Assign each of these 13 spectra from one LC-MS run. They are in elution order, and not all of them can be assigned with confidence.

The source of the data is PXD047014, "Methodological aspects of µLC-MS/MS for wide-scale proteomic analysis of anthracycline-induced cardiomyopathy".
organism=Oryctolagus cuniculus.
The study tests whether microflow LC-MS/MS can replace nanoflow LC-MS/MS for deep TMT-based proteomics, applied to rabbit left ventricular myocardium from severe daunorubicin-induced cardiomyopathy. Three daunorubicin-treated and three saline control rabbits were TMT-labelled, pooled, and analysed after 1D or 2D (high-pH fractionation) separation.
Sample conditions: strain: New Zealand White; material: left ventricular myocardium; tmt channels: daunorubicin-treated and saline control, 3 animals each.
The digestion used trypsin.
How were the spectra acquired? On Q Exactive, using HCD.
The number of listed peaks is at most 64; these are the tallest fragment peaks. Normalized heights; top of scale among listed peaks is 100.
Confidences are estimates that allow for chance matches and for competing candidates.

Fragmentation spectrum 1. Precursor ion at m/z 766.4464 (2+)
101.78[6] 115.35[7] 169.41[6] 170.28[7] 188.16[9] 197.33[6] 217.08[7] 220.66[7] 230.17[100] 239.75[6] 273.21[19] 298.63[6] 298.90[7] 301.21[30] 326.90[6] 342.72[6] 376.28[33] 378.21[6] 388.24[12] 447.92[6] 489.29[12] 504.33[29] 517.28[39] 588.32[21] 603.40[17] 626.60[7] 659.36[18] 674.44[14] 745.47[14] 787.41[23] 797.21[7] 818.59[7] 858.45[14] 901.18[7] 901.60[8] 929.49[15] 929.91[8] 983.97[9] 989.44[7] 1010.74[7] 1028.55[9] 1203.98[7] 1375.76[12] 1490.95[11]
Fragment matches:
217.08,internal SE
230.17,cleaved tag
273.21,a1
301.21,b1
376.28,y1
388.24,b2
489.29,a3
504.33,y2
517.28,b3
588.32,b4
603.40,y3
659.36,b5
674.44,y4
745.47,y5
787.41,b6
858.45,b7
929.49,b8
1028.55,b9
Hits: {"[TMT6plex]-ASEAAQAAVQK[TMT6plex]": "very strong, 99%"}
Modified residues: a TMT 6/10/11-plex tag on the N-terminus and a TMT 6/10/11-plex tag on K11
Explained intensity: 69%
Bond coverage: 10 of 10
Observed mass: 1530.878 Da

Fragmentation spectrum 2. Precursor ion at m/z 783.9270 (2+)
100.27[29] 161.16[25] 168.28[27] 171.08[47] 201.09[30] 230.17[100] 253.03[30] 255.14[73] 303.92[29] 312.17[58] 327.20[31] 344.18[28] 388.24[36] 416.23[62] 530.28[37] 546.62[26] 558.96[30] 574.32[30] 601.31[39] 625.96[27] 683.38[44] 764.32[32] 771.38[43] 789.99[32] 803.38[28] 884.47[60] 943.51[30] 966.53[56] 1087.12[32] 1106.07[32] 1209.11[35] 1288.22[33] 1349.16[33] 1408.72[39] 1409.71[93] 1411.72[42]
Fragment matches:
230.17,cleaved tag
255.14,y2-17
312.17,y3-17
388.24,a2
416.23,b2
530.28,b4
601.31,b5
683.38,y7
771.38,b7
884.47,b8
966.53,y10
Hits: {"[TMT6plex]-GEGGAP[Oxidation]GLP[Oxidation]GIAGPR": "weak, 40%", "other": "weak, 60%"}
Observed mass: 1565.839 Da

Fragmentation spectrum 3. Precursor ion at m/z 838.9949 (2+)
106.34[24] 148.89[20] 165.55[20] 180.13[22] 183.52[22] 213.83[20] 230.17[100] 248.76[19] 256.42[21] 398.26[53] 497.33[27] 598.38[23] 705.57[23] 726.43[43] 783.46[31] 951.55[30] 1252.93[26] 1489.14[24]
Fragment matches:
230.17,cleaved tag
398.26,b2
497.33,b3
598.38,b4
726.43,b5
783.46,y4
951.55,y6
Hits: {"[TMT6plex]-PAVTQPAPYFK[TMT6plex]": "very strong, 99%"}
Modified residues: a TMT 6/10/11-plex tag on the N-terminus and a TMT 6/10/11-plex tag on K11
Explained intensity: 56%
Bond coverage: 5 of 10
Observed mass: 1675.975 Da

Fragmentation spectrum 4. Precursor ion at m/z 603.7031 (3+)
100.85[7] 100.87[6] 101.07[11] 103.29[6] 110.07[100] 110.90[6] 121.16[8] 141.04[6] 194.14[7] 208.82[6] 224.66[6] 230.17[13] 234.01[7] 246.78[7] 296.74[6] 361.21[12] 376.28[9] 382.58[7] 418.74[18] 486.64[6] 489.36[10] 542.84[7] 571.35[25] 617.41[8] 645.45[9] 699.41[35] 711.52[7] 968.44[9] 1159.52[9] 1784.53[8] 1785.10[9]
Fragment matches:
101.07,immonium Q
110.07,immonium H
230.17,cleaved tag
361.21,b1
376.28,y1
418.74,b5^2
489.36,y2
571.35,b3
617.41,y3
699.41,b4
Hits: {"[TMT6plex]-MPLQHLLEQIK[TMT6plex] as its M+1 isotope": "very strong, 99%"}
Modified residues: a TMT 6/10/11-plex tag on the N-terminus and a TMT 6/10/11-plex tag on K11
Explained intensity: 62%
Bond coverage: 7 of 10
Observed mass: 1808.087 Da (M+1 peak)

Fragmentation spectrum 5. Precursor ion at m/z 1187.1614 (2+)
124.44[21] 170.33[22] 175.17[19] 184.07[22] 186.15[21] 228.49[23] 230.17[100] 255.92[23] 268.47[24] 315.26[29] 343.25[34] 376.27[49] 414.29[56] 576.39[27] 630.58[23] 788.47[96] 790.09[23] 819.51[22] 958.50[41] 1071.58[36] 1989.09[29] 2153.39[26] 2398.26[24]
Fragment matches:
230.17,cleaved tag
315.26,a1
343.25,b1
376.27,y1
414.29,b2
576.39,y3
788.47,y5
958.50,b8
1071.58,b9
Hits: {"[TMT6plex]-IAVGSDADLVIWDPDSIK[TMT6plex] as its M+1 isotope": "strong, 90%"}
Modified residues: a TMT 6/10/11-plex tag on the N-terminus and a TMT 6/10/11-plex tag on K18
Explained intensity: 59%
Bond coverage: 7 of 17
Observed mass: 2372.308 Da (M+1 peak)

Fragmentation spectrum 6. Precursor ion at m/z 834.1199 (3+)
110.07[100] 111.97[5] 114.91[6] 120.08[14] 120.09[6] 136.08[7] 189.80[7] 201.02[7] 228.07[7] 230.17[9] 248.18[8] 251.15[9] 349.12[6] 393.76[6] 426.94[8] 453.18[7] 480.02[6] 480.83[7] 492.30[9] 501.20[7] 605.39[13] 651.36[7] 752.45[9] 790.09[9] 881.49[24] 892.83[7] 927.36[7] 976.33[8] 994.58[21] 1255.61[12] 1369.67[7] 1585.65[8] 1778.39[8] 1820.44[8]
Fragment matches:
110.07,immonium H
120.08,immonium F
136.08,immonium Y
230.17,cleaved tag
251.15,internal LH
492.30,b2
605.39,b3
752.45,b4
881.49,b5
994.58,b6
1255.61,y12
Hits: {"[TMT6plex]-VYLFELHITDAQVAFAGGYR as its M+1 isotope": "strong, 85%", "other": "very weak, 15%"}
Modified residues: a TMT 6/10/11-plex tag on the N-terminus
Explained intensity: 58%
Bond coverage: 6 of 19
Observed mass: 2499.338 Da (M+1 peak)

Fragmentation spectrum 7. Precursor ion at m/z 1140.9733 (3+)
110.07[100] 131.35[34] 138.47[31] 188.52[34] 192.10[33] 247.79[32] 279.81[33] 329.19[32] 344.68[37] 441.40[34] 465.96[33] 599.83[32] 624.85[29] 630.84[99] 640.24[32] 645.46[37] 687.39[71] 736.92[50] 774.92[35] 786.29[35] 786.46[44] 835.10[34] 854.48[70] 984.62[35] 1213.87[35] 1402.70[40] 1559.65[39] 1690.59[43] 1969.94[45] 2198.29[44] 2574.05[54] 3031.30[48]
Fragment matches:
110.07,immonium H
630.84,b10^2
687.39,b11^2
736.92,b12^2
786.46,b13^2
854.48,b6
Hits: {"[TMT6plex]-VEPDIAPTAHLVVYAVLPDGEIVADTEK[TMT6plex] as its M+1 isotope": "weak, 50%", "other": "weak, 50%"}
Observed mass: 3419.898 Da (M+1 peak)

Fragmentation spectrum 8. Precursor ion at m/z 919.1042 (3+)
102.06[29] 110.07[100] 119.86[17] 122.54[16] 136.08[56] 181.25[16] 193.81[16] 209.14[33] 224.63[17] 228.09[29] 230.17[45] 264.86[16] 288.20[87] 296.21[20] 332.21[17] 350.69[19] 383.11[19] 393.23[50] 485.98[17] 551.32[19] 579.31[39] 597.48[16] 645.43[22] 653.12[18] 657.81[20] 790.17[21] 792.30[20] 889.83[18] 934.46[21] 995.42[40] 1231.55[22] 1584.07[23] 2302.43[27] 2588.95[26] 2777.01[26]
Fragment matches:
102.06,immonium E
110.07,immonium H
136.08,immonium Y
230.17,cleaved tag
288.20,y2
393.23,b1
551.32,a2
579.31,b2
995.42,y8
1231.55,y10
Hits: {"[TMT6plex]-YWPQEAGEYAVHVLC[Methylthio]NSEDIR as its M+1 isotope": "strong, 90%"}
Modified residues: a TMT 6/10/11-plex tag on the N-terminus and methylthio (MMTS) blocking on C15
Explained intensity: 49%
Bond coverage: 5 of 20
Observed mass: 2754.291 Da (M+1 peak)

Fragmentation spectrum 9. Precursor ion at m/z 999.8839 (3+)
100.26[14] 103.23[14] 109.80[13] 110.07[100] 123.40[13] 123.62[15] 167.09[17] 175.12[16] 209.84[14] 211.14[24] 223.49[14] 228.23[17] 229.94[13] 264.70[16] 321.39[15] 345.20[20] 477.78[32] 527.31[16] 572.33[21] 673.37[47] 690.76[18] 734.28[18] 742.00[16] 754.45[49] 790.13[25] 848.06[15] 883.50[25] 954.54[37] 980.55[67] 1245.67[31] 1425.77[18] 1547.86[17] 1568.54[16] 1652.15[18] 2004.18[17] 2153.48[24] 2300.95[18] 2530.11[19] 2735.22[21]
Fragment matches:
110.07,immonium H
175.12,y1
211.14,internal PL
345.20,b1
572.33,b3
673.37,b4
754.45,y7
883.50,b6
954.54,b7
980.55,y9
1245.67,y12
Hits: {"[TMT6plex]-DVQTPLAVELEVLDGHAPEPGQLLAR as its M+1 isotope": "strong, 90%"}
Modified residues: a TMT 6/10/11-plex tag on the N-terminus
Explained intensity: 47%
Bond coverage: 9 of 25
Observed mass: 2996.630 Da (M+1 peak)

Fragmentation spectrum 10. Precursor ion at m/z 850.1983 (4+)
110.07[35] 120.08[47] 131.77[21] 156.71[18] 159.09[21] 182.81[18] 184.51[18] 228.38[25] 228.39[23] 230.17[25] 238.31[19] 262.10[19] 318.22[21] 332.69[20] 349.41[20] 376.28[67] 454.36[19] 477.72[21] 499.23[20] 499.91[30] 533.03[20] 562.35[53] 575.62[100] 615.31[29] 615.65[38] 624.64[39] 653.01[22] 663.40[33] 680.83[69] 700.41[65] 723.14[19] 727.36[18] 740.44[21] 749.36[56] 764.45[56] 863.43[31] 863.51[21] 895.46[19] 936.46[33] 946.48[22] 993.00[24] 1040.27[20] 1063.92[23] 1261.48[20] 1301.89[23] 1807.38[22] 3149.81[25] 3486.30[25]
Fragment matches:
110.07,immonium H
120.08,immonium F
159.09,immonium W
230.17,cleaved tag
376.28,y1
499.91,b10^3
562.35,y2
575.62,b12^3
624.64,b13^3
663.40,y3
680.83,b9^2
700.41,b4
749.36,b10^2
764.45,y4
936.46,b13^2
993.00,b14^2
Hits: {"[TMT6plex]-ILEDMREEDHLNFILFSSDVTTWK[TMT6plex] as its M+1 isotope": "strong, 90%"}
Modified residues: a TMT 6/10/11-plex tag on the N-terminus and a TMT 6/10/11-plex tag on K24
Explained intensity: 52%
Bond coverage: 10 of 23
Observed mass: 3396.764 Da (M+1 peak)

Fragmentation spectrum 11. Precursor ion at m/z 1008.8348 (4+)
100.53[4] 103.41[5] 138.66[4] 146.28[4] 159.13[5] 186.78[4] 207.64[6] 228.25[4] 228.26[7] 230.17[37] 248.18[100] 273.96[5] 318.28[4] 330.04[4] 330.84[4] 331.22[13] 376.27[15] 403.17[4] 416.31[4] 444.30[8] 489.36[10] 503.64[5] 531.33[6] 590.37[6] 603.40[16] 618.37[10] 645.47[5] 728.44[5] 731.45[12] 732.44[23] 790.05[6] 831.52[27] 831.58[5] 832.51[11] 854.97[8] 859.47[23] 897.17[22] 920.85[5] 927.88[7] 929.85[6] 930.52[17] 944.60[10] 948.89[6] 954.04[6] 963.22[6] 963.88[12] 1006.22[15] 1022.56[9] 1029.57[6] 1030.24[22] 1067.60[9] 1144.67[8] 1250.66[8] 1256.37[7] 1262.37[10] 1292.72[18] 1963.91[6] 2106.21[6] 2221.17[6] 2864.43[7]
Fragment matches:
230.17,cleaved tag
331.22,b1
376.27,y1
416.31,a2
444.30,b2
531.33,b3
590.37,a4
618.37,b4
731.45,b5
1250.66,b10
Hits: {"[TMT6plex]-TLSSITTTTDAASVVHSTDLVVEAIVENLK[TMT6plex]VK[TMT6plex] as its M+3 isotope": "strong, 90%"}
Modified residues: a TMT 6/10/11-plex tag on the N-terminus, a TMT 6/10/11-plex tag on K30 and a TMT 6/10/11-plex tag on K32
Explained intensity: 18%
Bond coverage: 7 of 31
Observed mass: 4031.310 Da (M+3 peak)

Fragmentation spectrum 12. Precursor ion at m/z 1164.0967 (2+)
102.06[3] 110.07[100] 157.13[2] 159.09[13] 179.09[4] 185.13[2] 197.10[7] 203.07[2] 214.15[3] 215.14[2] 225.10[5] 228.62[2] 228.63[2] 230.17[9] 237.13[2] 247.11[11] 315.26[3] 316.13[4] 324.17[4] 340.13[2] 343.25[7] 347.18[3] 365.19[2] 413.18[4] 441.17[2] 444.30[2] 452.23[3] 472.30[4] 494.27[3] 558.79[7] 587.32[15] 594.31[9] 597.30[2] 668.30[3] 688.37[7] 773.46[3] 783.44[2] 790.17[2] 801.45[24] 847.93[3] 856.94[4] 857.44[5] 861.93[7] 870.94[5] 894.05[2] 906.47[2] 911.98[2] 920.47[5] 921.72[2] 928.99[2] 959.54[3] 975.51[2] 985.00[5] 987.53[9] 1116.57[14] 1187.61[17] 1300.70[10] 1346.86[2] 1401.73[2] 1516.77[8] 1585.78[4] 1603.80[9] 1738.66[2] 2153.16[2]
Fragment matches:
102.06,immonium E
110.07,immonium H
157.13,internal AL-28
159.09,immonium W
185.13,internal AL
197.10,internal SH-28
203.07,internal DS
215.14,internal TL
225.10,internal SH
230.17,cleaved tag
237.13,internal HV
247.11,y2
315.26,a1
316.13,internal WE
324.17,internal SHV
340.13,internal DSH
343.25,b1
365.19,internal HVQ
441.17,internal TDSH
444.30,a2
452.23,internal SHVQ
472.30,b2
587.32,b3
597.30,y11-18^2
688.37,b4
773.46,a5
783.44,b5-18
801.45,b5
861.93,b13-18^2
870.94,b13^2
920.47,b14^2
959.54,a6
987.53,b6
1116.57,b7
1187.61,b8
1300.70,b9
1516.77,b11
1585.78,b12-18
1603.80,b12
Hits: {"[TMT6plex]-LEDTLWEALTDSHVQIPM": "very strong, 99%"}
Modified residues: a TMT 6/10/11-plex tag on the N-terminus
Explained intensity: 81%
Bond coverage: 14 of 17
Observed mass: 2326.179 Da

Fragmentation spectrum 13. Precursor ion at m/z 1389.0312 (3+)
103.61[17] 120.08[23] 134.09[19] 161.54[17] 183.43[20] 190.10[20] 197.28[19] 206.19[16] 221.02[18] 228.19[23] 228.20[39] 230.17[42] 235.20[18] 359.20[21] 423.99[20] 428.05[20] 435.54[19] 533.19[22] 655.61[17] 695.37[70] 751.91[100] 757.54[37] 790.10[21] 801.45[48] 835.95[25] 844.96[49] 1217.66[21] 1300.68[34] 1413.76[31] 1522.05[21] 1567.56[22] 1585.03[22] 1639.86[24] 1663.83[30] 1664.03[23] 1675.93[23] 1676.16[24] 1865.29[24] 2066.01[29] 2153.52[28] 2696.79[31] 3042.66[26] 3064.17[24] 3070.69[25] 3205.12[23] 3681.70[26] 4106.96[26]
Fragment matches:
120.08,immonium F
230.17,cleaved tag
359.20,y3
695.37,b9^2
751.91,b10^2
757.54,b3
801.45,b11^2
835.95,b12-18^2
844.96,b12^2
1300.68,y14
1413.76,y15
2066.01,y21
Hits: {"[TMT6plex]-LGK[TMT6plex]PEEC[Methylthio]AGIVSFLC[Methylthio]SEDASYITGETVVVAGGAPSR as its M+2 isotope": "strong, 90%"}
Modified residues: a TMT 6/10/11-plex tag on the N-terminus, a TMT 6/10/11-plex tag on K3, methylthio (MMTS) blocking on C7 and methylthio (MMTS) blocking on C15
Explained intensity: 39%
Bond coverage: 9 of 35
Observed mass: 4164.072 Da (M+2 peak)